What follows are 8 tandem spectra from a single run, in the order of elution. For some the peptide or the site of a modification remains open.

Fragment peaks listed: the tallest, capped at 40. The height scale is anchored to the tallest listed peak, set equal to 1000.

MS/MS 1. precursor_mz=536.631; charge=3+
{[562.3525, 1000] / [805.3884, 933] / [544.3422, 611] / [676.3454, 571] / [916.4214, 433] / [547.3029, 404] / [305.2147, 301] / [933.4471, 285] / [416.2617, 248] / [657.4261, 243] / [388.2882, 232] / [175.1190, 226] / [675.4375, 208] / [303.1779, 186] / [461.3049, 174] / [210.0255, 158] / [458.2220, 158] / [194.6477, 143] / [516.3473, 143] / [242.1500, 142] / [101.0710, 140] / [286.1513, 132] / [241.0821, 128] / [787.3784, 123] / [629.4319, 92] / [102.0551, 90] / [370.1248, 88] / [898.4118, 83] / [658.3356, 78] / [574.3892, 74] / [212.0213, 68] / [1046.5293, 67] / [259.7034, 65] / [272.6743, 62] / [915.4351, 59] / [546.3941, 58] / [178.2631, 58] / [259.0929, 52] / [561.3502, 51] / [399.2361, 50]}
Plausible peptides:
1) EK[TMTpro]LQEEMLQR - confident
Modifications: a TMTpro tag on K2; Explained intensity: 83%; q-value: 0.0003; Order not fixed by the main ion series: E1-K2
Assigned peaks:
{[562.3525, 1000] = b_2 / [805.3884, 933] = y_6 / [544.3422, 611] = b_2-H2O / [676.3454, 571] = y_5 / [916.4214, 433] = y_7-NH3 / [547.3029, 404] = y_4 / [305.2147, 301] = tag ion / [933.4471, 285] = y_7 / [416.2617, 248] = y_3 / [657.4261, 243] = b_3-H2O / [388.2882, 232] = none / [175.1190, 226] = y_1 / [675.4375, 208] = b_3 / [303.1779, 186] = y_2 / [461.3049, 174] = none / [210.0255, 158] = none / [458.2220, 158] = y_7-H2O++ / [194.6477, 143] = none / [516.3473, 143] = none / [242.1500, 142] = int. LQ / [101.0710, 140] = imm Q / [286.1513, 132] = y_2-NH3 / [241.0821, 128] = int. EE-H2O / [787.3784, 123] = y_6-H2O / [629.4319, 92] = none / [102.0551, 90] = a_1 / [370.1248, 88] = none / [898.4118, 83] = none / [658.3356, 78] = y_5-H2O / [574.3892, 74] = none / [212.0213, 68] = none / [1046.5293, 67] = y_8 / [259.7034, 65] = none / [272.6743, 62] = b_2-H2O++ / [915.4351, 59] = y_7-H2O / [546.3941, 58] = int. K[TMTpro]L / [178.2631, 58] = none / [259.0929, 52] = int. EE / [561.3502, 51] = none / [399.2361, 50] = y_3-NH3}

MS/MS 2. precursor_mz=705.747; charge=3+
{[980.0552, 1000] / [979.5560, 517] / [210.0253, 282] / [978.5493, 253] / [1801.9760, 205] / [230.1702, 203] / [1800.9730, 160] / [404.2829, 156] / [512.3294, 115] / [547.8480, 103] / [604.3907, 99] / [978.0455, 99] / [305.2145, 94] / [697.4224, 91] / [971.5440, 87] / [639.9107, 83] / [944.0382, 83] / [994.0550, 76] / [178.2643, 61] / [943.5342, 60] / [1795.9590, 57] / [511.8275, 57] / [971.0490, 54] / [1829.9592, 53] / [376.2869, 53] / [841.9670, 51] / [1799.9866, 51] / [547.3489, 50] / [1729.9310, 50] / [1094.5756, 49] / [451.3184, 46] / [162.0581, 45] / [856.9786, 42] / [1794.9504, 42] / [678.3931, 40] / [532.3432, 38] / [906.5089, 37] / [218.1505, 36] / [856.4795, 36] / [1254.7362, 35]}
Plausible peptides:
1) [TMTpro]-VQVEYK[TMTpro]GETK[TMTpro] with a sodium ion in place of a proton (+21.982 Da); the site is not settled - doubtful
Assigned peaks:
{[980.0552, 1000] = none / [979.5560, 517] = none / [210.0253, 282] = none / [978.5493, 253] = none / [1801.9760, 205] = none / [230.1702, 203] = none / [1800.9730, 160] = none / [404.2829, 156] = b_1 / [512.3294, 115] = none / [547.8480, 103] = none / [604.3907, 99] = none / [978.0455, 99] = none / [305.2145, 94] = tag ion / [697.4224, 91] = none / [971.5440, 87] = none / [639.9107, 83] = none / [944.0382, 83] = none / [994.0550, 76] = none / [178.2643, 61] = none / [943.5342, 60] = none / [1795.9590, 57] = none / [511.8275, 57] = none / [971.0490, 54] = none / [1829.9592, 53] = none / [376.2869, 53] = a_1 / [841.9670, 51] = none / [1799.9866, 51] = none / [547.3489, 50] = none / [1729.9310, 50] = none / [1094.5756, 49] = none / [451.3184, 46] = y_1 / [162.0581, 45] = none / [856.9786, 42] = y_9++ 13C / [1794.9504, 42] = none / [678.3931, 40] = none / [532.3432, 38] = b_2 / [906.5089, 37] = none / [218.1505, 36] = none / [856.4795, 36] = y_9++ / [1254.7362, 35] = none}

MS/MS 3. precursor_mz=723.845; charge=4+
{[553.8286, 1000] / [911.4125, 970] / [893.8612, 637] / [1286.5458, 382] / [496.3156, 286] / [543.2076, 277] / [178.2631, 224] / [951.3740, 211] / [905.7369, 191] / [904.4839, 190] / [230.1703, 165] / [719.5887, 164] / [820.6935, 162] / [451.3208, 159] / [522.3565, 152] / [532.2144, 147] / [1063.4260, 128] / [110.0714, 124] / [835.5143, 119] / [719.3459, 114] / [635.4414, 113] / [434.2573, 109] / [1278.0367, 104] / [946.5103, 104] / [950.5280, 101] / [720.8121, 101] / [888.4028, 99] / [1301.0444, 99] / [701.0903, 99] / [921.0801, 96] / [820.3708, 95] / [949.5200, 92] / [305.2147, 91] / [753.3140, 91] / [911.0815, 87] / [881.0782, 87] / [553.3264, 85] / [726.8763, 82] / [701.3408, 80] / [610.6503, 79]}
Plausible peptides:
1) [TMTpro]-EC[Carbamidomethyl]C[Carbamidomethyl]HGDLLEC[Carbamidomethyl]ADDRAELAK[TMTpro] with a sodium ion in place of a proton (+21.982 Da) (unlocalised) - fairly confident
Assigned peaks:
{[553.8286, 1000] = y_7++ / [911.4125, 970] = none / [893.8612, 637] = b_12++ / [1286.5458, 382] = none / [496.3156, 286] = y_6++ / [543.2076, 277] = b_6++ / [178.2631, 224] = none / [951.3740, 211] = b_13++ / [905.7369, 191] = none / [904.4839, 190] = y_13++ / [230.1703, 165] = none / [719.5887, 164] = precursor-NH3++++ / [820.6935, 162] = none / [451.3208, 159] = y_1 / [522.3565, 152] = y_2 / [532.2144, 147] = none / [1063.4260, 128] = none / [110.0714, 124] = imm H / [835.5143, 119] = y_5 / [719.3459, 114] = precursor-H2O++++ / [635.4414, 113] = y_3 / [434.2573, 109] = b_1 / [1278.0367, 104] = none / [946.5103, 104] = none / [950.5280, 101] = none / [720.8121, 101] = b_9++ / [888.4028, 99] = none / [1301.0444, 99] = none / [701.0903, 99] = none / [921.0801, 96] = none / [820.3708, 95] = y_18+++ / [949.5200, 92] = none / [305.2147, 91] = tag ion / [753.3140, 91] = b_16+++ / [911.0815, 87] = none / [881.0782, 87] = none / [553.3264, 85] = none / [726.8763, 82] = y_10++ / [701.3408, 80] = none / [610.6503, 79] = none}

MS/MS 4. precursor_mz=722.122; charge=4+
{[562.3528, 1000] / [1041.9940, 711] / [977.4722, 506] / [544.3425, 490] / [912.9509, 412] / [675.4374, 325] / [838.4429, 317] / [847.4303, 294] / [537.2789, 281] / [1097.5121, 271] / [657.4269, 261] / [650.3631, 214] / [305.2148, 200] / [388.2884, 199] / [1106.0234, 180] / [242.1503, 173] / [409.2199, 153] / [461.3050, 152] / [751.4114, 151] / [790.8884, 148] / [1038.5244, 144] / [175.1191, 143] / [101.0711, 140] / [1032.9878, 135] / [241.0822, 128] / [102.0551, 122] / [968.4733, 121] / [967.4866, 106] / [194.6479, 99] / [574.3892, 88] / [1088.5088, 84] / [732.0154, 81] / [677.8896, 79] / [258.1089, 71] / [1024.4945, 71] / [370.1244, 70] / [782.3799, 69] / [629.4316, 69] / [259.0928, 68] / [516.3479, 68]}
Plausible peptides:
1) EK[TMTpro]LQEEMLQREEAESTLQSFR - confident
Modifications: a TMTpro tag on K2; Explained intensity: 87%; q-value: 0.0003; Order not fixed by the main ion series: E1-K2, Q9-E12, S19-F20
Assigned peaks:
{[562.3528, 1000] = b_2 / [1041.9940, 711] = y_17++ / [977.4722, 506] = y_16++ / [544.3425, 490] = b_2-H2O / [912.9509, 412] = y_15++ / [675.4374, 325] = b_3 / [838.4429, 317] = y_7 / [847.4303, 294] = y_14++ / [537.2789, 281] = y_4 / [1097.5121, 271] = y_18-NH3++ / [657.4269, 261] = b_3-H2O / [650.3631, 214] = y_5 / [305.2148, 200] = tag ion / [388.2884, 199] = none / [1106.0234, 180] = y_18++ / [242.1503, 173] = int. LQ / [409.2199, 153] = y_3 / [461.3050, 152] = none / [751.4114, 151] = y_6 / [790.8884, 148] = y_13++ / [1038.5244, 144] = y_9 / [175.1191, 143] = y_1 / [101.0711, 140] = imm Q / [1032.9878, 135] = y_17-H2O++ / [241.0822, 128] = int. EE-H2O / [102.0551, 122] = a_1 / [968.4733, 121] = y_16-H2O++ / [967.4866, 106] = y_8 / [194.6479, 99] = none / [574.3892, 88] = none / [1088.5088, 84] = none / [732.0154, 81] = none / [677.8896, 79] = none / [258.1089, 71] = int. QE / [1024.4945, 71] = none / [370.1244, 70] = none / [782.3799, 69] = y_13-NH3++ / [629.4316, 69] = none / [259.0928, 68] = int. EE / [516.3479, 68] = none}

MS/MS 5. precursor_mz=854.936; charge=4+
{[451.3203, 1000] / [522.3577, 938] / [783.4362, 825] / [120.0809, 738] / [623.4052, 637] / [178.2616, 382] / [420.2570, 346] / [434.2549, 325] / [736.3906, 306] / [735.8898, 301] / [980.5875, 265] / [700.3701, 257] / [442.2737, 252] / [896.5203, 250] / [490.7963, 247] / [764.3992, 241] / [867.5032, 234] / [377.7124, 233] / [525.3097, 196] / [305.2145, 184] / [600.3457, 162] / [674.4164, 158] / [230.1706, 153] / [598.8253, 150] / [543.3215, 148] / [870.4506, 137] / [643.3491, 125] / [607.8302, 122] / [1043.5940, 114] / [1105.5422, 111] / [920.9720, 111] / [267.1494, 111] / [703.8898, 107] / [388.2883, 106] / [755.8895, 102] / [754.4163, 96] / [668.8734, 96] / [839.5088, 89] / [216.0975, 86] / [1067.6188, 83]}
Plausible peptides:
1) [TMTpro]-HTGPGILSM[Oxidation]ANAGPN[Deamidated]TNGSQFFIC[Carbamidomethyl]TAK[TMTpro] - tentative
2) [TMTpro]-HTGPGILSM[Oxidation]ANAGPNTN[Deamidated]GSQFFIC[Carbamidomethyl]TAK[TMTpro] - tentative
The fragments leave the site open.
Assigned peaks, taking the likeliest candidate:
{[451.3203, 1000] = y_1 / [522.3577, 938] = y_2 / [783.4362, 825] = y_4 / [120.0809, 738] = imm F / [623.4052, 637] = y_3 / [178.2616, 382] = none / [420.2570, 346] = none / [434.2549, 325] = b_6++ / [736.3906, 306] = b_12++ 13C / [735.8898, 301] = b_12++ / [980.5875, 265] = b_7 / [700.3701, 257] = b_11++ / [442.2737, 252] = b_1 / [896.5203, 250] = y_5 / [490.7963, 247] = b_7++ / [764.3992, 241] = b_13++ / [867.5032, 234] = b_6 / [377.7124, 233] = b_5++ / [525.3097, 196] = b_2-H2O / [305.2145, 184] = tag ion / [600.3457, 162] = b_3 / [674.4164, 158] = none / [230.1706, 153] = none / [598.8253, 150] = b_9-H2O++ / [543.3215, 148] = b_2 / [870.4506, 137] = none / [643.3491, 125] = b_10++ / [607.8302, 122] = b_9++ / [1043.5940, 114] = y_6 / [1105.5422, 111] = none / [920.9720, 111] = b_16++ / [267.1494, 111] = none / [703.8898, 107] = none / [388.2883, 106] = none / [755.8895, 102] = b_13-NH3++ / [754.4163, 96] = b_5 / [668.8734, 96] = none / [839.5088, 89] = a_6 / [216.0975, 86] = int. TN / [1067.6188, 83] = b_8}

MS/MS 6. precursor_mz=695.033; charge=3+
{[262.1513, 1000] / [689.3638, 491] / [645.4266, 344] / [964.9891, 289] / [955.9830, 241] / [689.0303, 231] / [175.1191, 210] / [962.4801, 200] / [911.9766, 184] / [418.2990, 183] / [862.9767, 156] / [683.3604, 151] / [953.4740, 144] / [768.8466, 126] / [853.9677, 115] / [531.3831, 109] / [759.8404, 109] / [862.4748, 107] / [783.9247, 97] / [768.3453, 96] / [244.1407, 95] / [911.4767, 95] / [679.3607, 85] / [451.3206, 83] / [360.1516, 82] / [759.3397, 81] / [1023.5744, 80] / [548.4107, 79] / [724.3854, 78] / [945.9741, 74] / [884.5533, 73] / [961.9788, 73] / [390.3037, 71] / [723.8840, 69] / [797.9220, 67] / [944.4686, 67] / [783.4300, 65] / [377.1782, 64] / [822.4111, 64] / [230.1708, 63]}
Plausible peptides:
1) [TMTpro]-ILNPAAIPEGQFIDSR with a calcium ion in place of two protons (+37.947 Da); the site is not settled - fairly confident
Assigned peaks:
{[262.1513, 1000] = y_2 / [689.3638, 491] = precursor-NH3+++ / [645.4266, 344] = b_3 / [964.9891, 289] = none / [955.9830, 241] = none / [689.0303, 231] = precursor-H2O+++ / [175.1191, 210] = y_1 / [962.4801, 200] = none / [911.9766, 184] = none / [418.2990, 183] = b_1 / [862.9767, 156] = none / [683.3604, 151] = none / [953.4740, 144] = none / [768.8466, 126] = y_14-NH3++ 13C / [853.9677, 115] = none / [531.3831, 109] = b_2 / [759.8404, 109] = none / [862.4748, 107] = none / [783.9247, 97] = none / [768.3453, 96] = y_14-NH3++ / [244.1407, 95] = y_2-H2O / [911.4767, 95] = none / [679.3607, 85] = none / [451.3206, 83] = none / [360.1516, 82] = y_3-NH3 / [759.3397, 81] = none / [1023.5744, 80] = none / [548.4107, 79] = none / [724.3854, 78] = none / [945.9741, 74] = none / [884.5533, 73] = b_6 / [961.9788, 73] = none / [390.3037, 71] = a_1 / [723.8840, 69] = none / [797.9220, 67] = none / [944.4686, 67] = none / [783.4300, 65] = none / [377.1782, 64] = y_3 / [822.4111, 64] = y_7 / [230.1708, 63] = none}

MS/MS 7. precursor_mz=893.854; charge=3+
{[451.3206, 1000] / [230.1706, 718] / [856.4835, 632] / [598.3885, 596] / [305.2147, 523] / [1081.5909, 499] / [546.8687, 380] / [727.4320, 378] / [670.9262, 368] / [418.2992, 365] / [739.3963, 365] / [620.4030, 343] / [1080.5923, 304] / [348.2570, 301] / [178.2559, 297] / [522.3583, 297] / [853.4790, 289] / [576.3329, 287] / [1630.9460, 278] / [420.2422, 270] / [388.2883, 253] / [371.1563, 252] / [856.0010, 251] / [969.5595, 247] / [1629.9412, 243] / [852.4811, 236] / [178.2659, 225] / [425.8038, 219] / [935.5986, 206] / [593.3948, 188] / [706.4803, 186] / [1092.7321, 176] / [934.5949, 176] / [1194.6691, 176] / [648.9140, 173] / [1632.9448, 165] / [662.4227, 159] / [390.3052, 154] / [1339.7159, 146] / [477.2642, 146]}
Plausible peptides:
1) [TMTpro]-IK[TMTpro]IEFTP[Oxidation]EQIEEFK[TMTpro] - leaning
Assigned peaks:
{[451.3206, 1000] = y_1 / [230.1706, 718] = none / [856.4835, 632] = none / [598.3885, 596] = y_2 / [305.2147, 523] = tag ion / [1081.5909, 499] = none / [546.8687, 380] = b_4++ / [727.4320, 378] = y_3 / [670.9262, 368] = b_6++ / [418.2992, 365] = b_1 / [739.3963, 365] = none / [620.4030, 343] = b_5++ / [1080.5923, 304] = y_6-NH3 / [348.2570, 301] = none / [178.2559, 297] = none / [522.3583, 297] = none / [853.4790, 289] = none / [576.3329, 287] = none / [1630.9460, 278] = none / [420.2422, 270] = none / [388.2883, 253] = none / [371.1563, 252] = int. P[Oxidation]EQ / [856.0010, 251] = b_9++ / [969.5595, 247] = y_5 / [1629.9412, 243] = none / [852.4811, 236] = none / [178.2659, 225] = none / [425.8038, 219] = b_2++ / [935.5986, 206] = none / [593.3948, 188] = none / [706.4803, 186] = none / [1092.7321, 176] = b_4 / [934.5949, 176] = none / [1194.6691, 176] = none / [648.9140, 173] = none / [1632.9448, 165] = none / [662.4227, 159] = none / [390.3052, 154] = a_1 / [1339.7159, 146] = y_8 / [477.2642, 146] = none}

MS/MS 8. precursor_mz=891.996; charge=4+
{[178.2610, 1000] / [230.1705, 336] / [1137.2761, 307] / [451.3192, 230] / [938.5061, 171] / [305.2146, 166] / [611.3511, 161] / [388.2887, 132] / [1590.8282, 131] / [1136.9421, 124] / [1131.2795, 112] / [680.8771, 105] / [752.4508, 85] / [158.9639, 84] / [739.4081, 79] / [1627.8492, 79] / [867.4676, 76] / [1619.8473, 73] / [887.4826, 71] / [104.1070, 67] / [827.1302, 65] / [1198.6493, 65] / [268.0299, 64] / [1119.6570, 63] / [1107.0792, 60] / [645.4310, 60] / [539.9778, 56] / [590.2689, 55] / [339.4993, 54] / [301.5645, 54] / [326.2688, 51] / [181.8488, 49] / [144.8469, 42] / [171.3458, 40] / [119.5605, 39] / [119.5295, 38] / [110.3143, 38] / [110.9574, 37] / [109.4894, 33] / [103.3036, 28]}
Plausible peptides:
1) [TMTpro]-EMSK[TMTpro]EFIEAEMK[TMTpro]LFAQQC[Carbamidomethyl]K[TMTpro] with an M+1 precursor - fairly confident
Modifications: a TMTpro tag on the N-terminus, a TMTpro tag on K4, a TMTpro tag on K12, carbamidomethylation on C18 and a TMTpro tag on K19; Explained intensity: 26%; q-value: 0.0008; Order not fixed by the main ion series: E1-F6, I7-K12
Assigned peaks:
{[178.2610, 1000] = none / [230.1705, 336] = none / [1137.2761, 307] = none / [451.3192, 230] = y_1 / [938.5061, 171] = y_5 / [305.2146, 166] = tag ion / [611.3511, 161] = y_2 / [388.2887, 132] = none / [1590.8282, 131] = none / [1136.9421, 124] = none / [1131.2795, 112] = none / [680.8771, 105] = b_6++ / [752.4508, 85] = none / [158.9639, 84] = none / [739.4081, 79] = y_3 / [1627.8492, 79] = none / [867.4676, 76] = y_4 / [1619.8473, 73] = none / [887.4826, 71] = precursor-NH3++++ / [104.1070, 67] = none / [827.1302, 65] = b_13+++ / [1198.6493, 65] = y_7 / [268.0299, 64] = none / [1119.6570, 63] = none / [1107.0792, 60] = none / [645.4310, 60] = none / [539.9778, 56] = none / [590.2689, 55] = none / [339.4993, 54] = none / [301.5645, 54] = none / [326.2688, 51] = none / [181.8488, 49] = none / [144.8469, 42] = none / [171.3458, 40] = none / [119.5605, 39] = none / [119.5295, 38] = none / [110.3143, 38] = none / [110.9574, 37] = none / [109.4894, 33] = none / [103.3036, 28] = none}

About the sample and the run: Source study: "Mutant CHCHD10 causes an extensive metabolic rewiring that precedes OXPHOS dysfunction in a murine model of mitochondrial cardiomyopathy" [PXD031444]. Species: Mus musculus. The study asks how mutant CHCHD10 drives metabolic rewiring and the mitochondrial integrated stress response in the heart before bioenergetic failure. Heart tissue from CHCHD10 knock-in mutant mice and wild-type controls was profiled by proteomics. Experimental condition: material: heart. Proteins were proteolysed with trypsin. Measured on Orbitrap Fusion Lumos (HCD).